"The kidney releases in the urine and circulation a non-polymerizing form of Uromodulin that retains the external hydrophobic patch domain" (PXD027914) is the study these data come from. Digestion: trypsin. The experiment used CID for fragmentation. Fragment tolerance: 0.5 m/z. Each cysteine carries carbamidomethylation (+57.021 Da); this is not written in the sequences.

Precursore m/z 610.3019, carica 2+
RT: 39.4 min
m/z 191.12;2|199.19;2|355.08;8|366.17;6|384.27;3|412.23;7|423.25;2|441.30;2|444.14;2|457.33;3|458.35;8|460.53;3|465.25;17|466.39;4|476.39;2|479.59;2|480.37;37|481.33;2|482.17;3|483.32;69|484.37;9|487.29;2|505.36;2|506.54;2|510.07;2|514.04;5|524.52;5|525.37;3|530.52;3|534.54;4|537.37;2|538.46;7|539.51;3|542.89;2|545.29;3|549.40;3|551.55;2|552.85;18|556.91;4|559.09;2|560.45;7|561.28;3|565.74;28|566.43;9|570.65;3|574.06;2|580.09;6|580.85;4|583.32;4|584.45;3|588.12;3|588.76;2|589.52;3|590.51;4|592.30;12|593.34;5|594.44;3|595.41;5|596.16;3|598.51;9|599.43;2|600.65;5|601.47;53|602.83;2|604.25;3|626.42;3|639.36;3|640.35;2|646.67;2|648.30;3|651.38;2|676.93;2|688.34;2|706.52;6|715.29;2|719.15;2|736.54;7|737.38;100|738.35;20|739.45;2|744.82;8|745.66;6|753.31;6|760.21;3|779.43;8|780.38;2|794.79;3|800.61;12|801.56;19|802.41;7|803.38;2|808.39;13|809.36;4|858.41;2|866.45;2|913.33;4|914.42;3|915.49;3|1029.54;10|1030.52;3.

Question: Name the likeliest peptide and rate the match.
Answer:
#1 VSGPAAPAQSYTA (prob. 99%)

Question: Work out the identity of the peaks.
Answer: 737.38 y7, 483.32 b6, 601.47 parent-H2O++, 738.35 y7 isotope, 465.25 b6-H2O, 808.39 y8, 1029.54 b11, 484.37 b6 isotope, 779.43 b9, 412.23 b5, 809.36 y8 isotope, 466.39 b6-H2O isotope, 1030.52 b11 isotope, 384.27 a5, 866.45 b10, 780.38 b9 isotope, 441.30 y4, 191.12 y2, 423.25 y4-H2O, 651.38 b8

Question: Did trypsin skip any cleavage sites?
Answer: It has none.